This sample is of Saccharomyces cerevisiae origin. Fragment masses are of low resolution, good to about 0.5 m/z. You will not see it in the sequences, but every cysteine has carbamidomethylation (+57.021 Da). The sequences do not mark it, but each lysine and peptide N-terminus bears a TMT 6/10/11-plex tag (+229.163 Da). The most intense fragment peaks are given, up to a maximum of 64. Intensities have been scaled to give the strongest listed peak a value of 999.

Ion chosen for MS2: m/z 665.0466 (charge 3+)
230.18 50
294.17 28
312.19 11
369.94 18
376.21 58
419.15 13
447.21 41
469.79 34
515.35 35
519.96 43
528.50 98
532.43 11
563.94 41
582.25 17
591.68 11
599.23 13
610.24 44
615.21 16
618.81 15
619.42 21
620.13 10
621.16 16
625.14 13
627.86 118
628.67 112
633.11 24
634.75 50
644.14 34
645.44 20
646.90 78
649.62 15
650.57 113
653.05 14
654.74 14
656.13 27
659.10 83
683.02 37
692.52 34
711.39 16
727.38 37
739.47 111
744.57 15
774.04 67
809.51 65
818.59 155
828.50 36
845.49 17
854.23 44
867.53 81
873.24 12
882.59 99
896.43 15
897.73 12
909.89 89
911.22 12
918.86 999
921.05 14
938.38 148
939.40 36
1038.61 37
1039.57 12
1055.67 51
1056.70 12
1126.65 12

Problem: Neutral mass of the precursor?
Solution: Result 1992.118 Da; calc: (m/z − 1.00728) × 3.

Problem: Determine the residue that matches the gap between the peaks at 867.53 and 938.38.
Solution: The observed gap, 70.85, agrees with the residue mass of alanine (A), 71.04.

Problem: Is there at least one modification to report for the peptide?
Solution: No.

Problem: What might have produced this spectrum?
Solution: {"GCYEQAPLTVLRK": "99%"}

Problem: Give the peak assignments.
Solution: 376.21 [y1], 1055.67 [y7], 528.50 [y7²⁺], 627.86 [y9²⁺], 692.52 [y10²⁺], 774.04 [y11²⁺], 854.23 [y12²⁺], 447.21 [b2], 610.24 [b3], 739.47 [b4], 867.53 [b5], 938.38 [b6], 469.79 [b6²⁺], 809.51 [b12²⁺], 515.35 [y2-NH3], 727.38 [y4-NH3], 828.50 [y5-NH3], 1038.61 [y7-NH3], 659.10 [precursor-H2O³⁺], 939.40 [b6 isotope], 1039.57 [y7-NH3 isotope], 1056.70 [y7 isotope]